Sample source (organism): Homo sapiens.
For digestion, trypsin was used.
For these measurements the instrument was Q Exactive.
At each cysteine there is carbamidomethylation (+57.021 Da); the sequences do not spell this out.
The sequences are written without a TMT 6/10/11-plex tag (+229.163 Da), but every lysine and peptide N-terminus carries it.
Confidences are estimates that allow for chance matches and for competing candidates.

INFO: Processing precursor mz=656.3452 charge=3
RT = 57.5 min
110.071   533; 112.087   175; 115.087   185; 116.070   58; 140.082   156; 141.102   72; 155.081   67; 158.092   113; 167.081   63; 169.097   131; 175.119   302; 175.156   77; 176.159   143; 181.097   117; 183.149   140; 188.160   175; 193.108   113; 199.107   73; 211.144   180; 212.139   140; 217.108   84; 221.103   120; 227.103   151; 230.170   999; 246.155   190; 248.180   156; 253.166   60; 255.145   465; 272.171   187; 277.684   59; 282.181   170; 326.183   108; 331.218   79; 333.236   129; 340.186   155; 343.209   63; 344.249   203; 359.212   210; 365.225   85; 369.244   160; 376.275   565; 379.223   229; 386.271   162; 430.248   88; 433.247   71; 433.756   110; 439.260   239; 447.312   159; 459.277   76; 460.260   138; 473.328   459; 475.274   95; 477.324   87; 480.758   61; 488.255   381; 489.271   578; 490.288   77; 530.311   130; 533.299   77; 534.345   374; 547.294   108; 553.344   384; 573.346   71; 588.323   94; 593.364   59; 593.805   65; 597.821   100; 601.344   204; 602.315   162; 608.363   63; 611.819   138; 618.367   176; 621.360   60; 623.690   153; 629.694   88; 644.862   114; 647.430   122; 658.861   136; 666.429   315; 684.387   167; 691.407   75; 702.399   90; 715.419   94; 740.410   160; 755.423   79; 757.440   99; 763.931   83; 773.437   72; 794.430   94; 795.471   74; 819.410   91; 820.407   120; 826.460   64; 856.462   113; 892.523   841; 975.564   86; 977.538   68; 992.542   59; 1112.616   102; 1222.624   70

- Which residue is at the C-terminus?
  K, that is, lysine.

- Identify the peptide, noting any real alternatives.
  RPPIS[Phospho]DSEELSAK
Estimated probability: 95%

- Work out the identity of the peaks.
  y1 at 376.275; y2 at 447.312; y3 at 534.345; y4 at 647.430; y7 at 992.542; b1 at 386.271; b3-NH3++ at 282.181; b6-H3PO4++ at 439.260; b8-H3PO4++ at 547.294; b9-H3PO4 at 1222.624; b9-H3PO4++ at 611.819; precursor-H3PO4+++ at 623.690; Imm-R-NH3 at 112.087; intact tag at 230.170
Probably co-isolated: EELRHT[Phospho]PELPLAPR [z=3] - y1 at 175.119; y2 at 272.171; y3 at 343.209; b2 at 488.255; y5 at 553.344; y6 at 666.429; b4 at 757.440; y7 at 795.471; y8 at 892.523